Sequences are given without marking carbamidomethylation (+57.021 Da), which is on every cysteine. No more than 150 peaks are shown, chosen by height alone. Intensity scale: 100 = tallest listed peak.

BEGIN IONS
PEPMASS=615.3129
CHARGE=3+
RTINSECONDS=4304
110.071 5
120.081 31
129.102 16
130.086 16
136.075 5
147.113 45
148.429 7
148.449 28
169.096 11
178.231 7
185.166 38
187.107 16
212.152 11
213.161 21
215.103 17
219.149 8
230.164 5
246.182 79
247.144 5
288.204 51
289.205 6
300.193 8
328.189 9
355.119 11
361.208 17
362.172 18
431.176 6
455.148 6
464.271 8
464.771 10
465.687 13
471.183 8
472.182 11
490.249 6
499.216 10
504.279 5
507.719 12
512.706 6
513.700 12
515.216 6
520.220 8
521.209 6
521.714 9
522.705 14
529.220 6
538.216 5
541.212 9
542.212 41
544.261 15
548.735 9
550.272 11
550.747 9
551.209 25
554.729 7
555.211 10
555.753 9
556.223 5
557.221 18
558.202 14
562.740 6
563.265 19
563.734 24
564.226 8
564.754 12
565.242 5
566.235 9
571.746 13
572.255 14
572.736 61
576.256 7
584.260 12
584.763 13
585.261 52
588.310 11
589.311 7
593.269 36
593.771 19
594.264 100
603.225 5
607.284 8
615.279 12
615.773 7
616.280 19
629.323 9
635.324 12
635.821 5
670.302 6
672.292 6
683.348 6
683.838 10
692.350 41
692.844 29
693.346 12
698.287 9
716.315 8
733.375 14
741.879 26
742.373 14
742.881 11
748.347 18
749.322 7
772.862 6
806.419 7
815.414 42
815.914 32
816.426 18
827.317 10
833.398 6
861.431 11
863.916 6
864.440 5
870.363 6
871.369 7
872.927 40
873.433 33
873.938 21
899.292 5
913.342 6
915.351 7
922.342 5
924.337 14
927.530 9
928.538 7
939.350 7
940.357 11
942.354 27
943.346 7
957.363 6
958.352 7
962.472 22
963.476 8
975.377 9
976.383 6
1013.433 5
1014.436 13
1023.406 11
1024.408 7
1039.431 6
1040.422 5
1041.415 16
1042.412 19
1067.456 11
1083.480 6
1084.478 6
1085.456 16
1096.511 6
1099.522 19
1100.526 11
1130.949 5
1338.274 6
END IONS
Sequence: VDFVNGLHTLCGAGDIR
Assignment confidence: 99%
Modified residues: only the fixed ones | Formula: C79H126N24O25S | Precursor error: +6.6 ppm | Matched intensity: 26% | Bonds covered: 11 of 16 | Residues the ladder does not order: G6-L7, G12-D15, I16-R17
What each peak is: 110.071 imm H, 120.081 imm F, 187.107 a2, 215.103 b2, 288.204 y2, 289.205 y2 isotope, 362.172 b3, 550.272 y10(2+), 588.310 y6, 589.311 y6 isotope, 635.324 y12(2+), 635.821 y12(2+) isotope, 683.348 y13-18(2+), 683.838 b13-18(2+), 692.350 y13(2+), 733.375 y14-17(2+), 741.879 y14(2+), 748.347 y7, 806.419 y15-18(2+), 815.414 y15(2+), 815.914 y15(2+) isotope, 861.431 y8, 863.916 y16-18(2+), 864.440 b8-18, 872.927 y16(2+), 873.433 y16(2+) isotope, 873.938 y16(2+) 2nd isotope, 962.472 y9, 963.476 y9 isotope, 1099.522 y10, 1100.526 y10 isotope

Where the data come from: Peptides were produced with trypsin as the protease. Setup: Orbitrap Fusion Lumos, HCD.